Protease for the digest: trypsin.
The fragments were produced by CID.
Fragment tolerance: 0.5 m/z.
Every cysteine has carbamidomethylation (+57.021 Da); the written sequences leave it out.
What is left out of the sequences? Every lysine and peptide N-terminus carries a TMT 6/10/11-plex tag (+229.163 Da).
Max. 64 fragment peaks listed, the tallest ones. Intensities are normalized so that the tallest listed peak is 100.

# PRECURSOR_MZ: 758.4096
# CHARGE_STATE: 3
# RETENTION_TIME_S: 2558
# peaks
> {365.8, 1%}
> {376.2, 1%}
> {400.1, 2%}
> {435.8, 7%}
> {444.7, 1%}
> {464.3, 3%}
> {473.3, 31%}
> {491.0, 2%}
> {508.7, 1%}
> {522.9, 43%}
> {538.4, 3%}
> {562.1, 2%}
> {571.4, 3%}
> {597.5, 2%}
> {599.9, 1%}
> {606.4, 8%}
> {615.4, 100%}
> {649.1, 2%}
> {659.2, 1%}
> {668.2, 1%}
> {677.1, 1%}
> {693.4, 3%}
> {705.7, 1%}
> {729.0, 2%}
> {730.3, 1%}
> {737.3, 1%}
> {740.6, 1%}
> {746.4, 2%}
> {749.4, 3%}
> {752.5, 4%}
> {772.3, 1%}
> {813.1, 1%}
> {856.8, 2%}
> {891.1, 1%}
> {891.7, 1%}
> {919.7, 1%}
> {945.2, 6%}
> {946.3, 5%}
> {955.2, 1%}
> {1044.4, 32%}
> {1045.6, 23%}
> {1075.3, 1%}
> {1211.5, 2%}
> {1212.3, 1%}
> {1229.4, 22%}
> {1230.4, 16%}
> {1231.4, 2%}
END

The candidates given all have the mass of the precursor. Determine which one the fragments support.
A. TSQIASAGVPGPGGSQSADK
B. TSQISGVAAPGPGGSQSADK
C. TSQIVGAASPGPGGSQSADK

A, namely TSQIASAGVPGPGGSQSADK. Tally of matched b and y ions: 15 for A, 11 for B and 11 for C.

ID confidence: firm
Explained peaks:
y11 1229.4
y11^2 615.4
y13^2 693.4
b8 945.2
b8^2 473.3
b9 1044.4
b9^2 522.9
b10^2 571.4
y11-H2O 1211.5
y11-H2O^2 606.4
precursor-H2O^3 752.5
b9+i 1045.6
y11-H2O+i 1212.3
y11+i 1230.4